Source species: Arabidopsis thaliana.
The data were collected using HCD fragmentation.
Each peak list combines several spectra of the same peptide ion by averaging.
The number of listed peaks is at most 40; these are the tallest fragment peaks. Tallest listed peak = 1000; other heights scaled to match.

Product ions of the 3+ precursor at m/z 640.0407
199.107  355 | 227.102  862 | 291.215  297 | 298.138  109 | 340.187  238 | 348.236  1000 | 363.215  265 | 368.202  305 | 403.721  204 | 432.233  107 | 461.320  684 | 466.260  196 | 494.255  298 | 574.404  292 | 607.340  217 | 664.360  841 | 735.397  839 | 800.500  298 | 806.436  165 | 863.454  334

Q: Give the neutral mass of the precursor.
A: The neutral mass is 1917.100 Da, from (m/z − 1.00728) × 3.

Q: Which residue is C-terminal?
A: Residue: lysine (K).

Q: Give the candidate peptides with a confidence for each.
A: [iTRAQ4plex]-FAMLGAAGAIAPEILGK[iTRAQ4plex] [confident]

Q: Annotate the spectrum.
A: 348.236 y2, 227.102 int PE, 664.360 b5, 735.397 b6, 461.320 y3, 199.107 int PE-CO, 863.454 b8, 800.500 y6, 494.255 b3, 291.215 y1, 574.404 y4, 363.215 b2, 340.187 int PEI, 607.340 b4, 466.260 a3, 806.436 b7, 298.138 int APE